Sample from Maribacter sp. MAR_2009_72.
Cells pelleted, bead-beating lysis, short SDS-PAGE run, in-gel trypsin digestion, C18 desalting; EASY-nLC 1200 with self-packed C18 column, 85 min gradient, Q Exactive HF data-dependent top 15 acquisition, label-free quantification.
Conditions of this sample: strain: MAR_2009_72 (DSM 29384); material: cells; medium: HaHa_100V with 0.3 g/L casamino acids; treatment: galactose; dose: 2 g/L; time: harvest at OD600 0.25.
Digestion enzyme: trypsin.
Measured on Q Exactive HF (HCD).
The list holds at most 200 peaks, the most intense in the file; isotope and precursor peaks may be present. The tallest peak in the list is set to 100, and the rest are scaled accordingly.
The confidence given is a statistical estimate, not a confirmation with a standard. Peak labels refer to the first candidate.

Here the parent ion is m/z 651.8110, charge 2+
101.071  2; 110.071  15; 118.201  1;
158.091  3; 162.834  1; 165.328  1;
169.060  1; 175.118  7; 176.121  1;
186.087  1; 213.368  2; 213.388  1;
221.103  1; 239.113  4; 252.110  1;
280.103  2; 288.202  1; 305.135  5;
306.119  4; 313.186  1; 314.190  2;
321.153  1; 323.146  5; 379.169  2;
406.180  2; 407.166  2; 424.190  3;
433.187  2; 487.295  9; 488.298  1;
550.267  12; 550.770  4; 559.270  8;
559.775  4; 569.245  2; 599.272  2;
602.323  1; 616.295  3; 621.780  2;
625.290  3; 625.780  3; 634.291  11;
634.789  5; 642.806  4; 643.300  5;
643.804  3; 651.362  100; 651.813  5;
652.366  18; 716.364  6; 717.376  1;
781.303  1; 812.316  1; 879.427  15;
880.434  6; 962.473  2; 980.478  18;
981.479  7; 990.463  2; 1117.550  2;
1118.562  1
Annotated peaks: imm(Q) (101.071) | imm(H) (110.071) | a2+ (158.091) | b2-NH3+ (169.060) | y1+ (175.118) | y1+ M+1 (176.121) | b2+ (186.087) | int HT-H2O (221.103) | int HT (239.113) | int NH (252.110) | y2+ (288.202) | b3-H2O+ (305.135) | b3-NH3+ (306.119) | int AQI (313.186) | b3+ (323.146) | b4-H2O+ (406.180) | b4-NH3+ (407.166) | b4+ (424.190) | y4+ (487.295) | y4+ M+1 (488.298) | y9-H2O++ (550.267) | y9-H2O++ M+1 (550.770) | y9++ (559.270) | y9++ M+1 (559.775) | b5-H2O+ (569.245) | y5+ (602.323) | y10++ (616.295) | prec-H2O++ (642.806) | prec-NH3++ (643.300) | prec-NH3++ M+1 (643.804) | prec++ (651.813) | y6+ (716.364) | y7+ (879.427) | y7+ M+1 (880.434) | y8-H2O+ (962.473) | y8+ (980.478) | y8+ M+1 (981.479)
Putative IDs:
  ANHTYNDAQIR [99%]
PTMs: none; Molecular formula: C54H83N19O19; Theoretical neutral mass: 1301.6113 Da; Error: -2.9 ppm; Cleavages seen: 9 of 10; Precursor neutral mass: 1301.607 Da